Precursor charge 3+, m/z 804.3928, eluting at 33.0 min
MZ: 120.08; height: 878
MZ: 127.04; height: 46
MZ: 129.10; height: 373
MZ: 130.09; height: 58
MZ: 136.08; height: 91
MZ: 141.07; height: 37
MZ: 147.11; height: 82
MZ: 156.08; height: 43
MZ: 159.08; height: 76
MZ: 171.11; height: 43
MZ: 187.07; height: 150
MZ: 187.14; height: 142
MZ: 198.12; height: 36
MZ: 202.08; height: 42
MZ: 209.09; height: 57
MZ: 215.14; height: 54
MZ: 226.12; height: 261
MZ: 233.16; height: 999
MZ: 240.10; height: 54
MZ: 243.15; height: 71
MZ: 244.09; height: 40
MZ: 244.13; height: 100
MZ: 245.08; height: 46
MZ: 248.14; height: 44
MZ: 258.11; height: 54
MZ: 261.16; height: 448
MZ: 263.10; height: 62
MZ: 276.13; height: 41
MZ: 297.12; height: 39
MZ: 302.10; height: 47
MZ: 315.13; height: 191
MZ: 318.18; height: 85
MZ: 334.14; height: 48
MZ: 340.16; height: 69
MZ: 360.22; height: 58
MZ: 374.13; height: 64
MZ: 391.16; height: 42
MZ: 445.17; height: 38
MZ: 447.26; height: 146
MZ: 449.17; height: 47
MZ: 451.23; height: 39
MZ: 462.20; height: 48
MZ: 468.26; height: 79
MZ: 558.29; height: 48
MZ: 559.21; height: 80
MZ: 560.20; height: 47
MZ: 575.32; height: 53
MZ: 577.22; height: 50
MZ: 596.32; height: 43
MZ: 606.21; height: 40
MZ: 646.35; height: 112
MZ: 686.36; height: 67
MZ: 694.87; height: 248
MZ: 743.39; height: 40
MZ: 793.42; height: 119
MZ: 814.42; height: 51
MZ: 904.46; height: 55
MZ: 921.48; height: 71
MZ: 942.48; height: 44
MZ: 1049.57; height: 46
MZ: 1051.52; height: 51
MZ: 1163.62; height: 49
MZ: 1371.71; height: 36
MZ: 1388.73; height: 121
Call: FIGEQFDADPQNKQFAQSVNK, probability 0.99
Modified residues: none
Calculated monoisotopic mass: 2410.1553 Da
Error: +0.5 ppm
Cleavages seen: 12 of 20
Protein: Uncharacterized protein (AA0117_g10769, A0A177DVY5)
Residues: 460-480
Order taken from the database: F1-I2, E4-D9, P10-Q11, V19-N20
Peaks accounted for:
- immonium F, 120.08
- y1-H2O, 129.10
- y1-NH3, 130.09
- y1, 147.11
- GE-CO internal, 159.08
- IG internal, 171.11
- GE internal, 187.07
- PQ-CO internal, 198.12
- PQ internal, 226.12
- a2, 233.16
- EQ-H2O internal, 240.10
- b2-H2O, 243.15
- y2-NH3, 244.13
- QF-CO internal, 248.14
- EQ internal, 258.11
- b2, 261.16
- FD internal, 263.10
- QF internal, 276.13
- GEQ-H2O internal, 297.12
- DAD internal, 302.10
- GEQ internal, 315.13
- b3, 318.18
- FDA internal, 334.14
- PQN internal, 340.16
- y3, 360.22
- QFD internal, 391.16
- y4, 447.26
- FDAD internal, 449.17
- GEQF internal, 462.20
- PQNK internal, 468.26
- y5-NH3, 558.29
- y5, 575.32
- PQNKQ internal, 596.32
- y6, 646.35
- y12-NH3++, 686.36
- y12++, 694.87
- y7, 793.42
- y8-NH3, 904.46
- y8, 921.48
- y9, 1049.57
- y10, 1163.62
- y12-NH3, 1371.71
- y12, 1388.73

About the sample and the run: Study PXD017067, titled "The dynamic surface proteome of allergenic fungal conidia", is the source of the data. Live conidia washed in ammonium bicarbonate, shaved with trypsin for 5 min, filtered and dried; secreted proteins purified by C4 SPE and digested. Nano-RSLC C18 reversed-phase, Q Exactive Plus/HF, positive mode, Top10 DDA with HCD. Enzymatic digestion was performed using trypsin.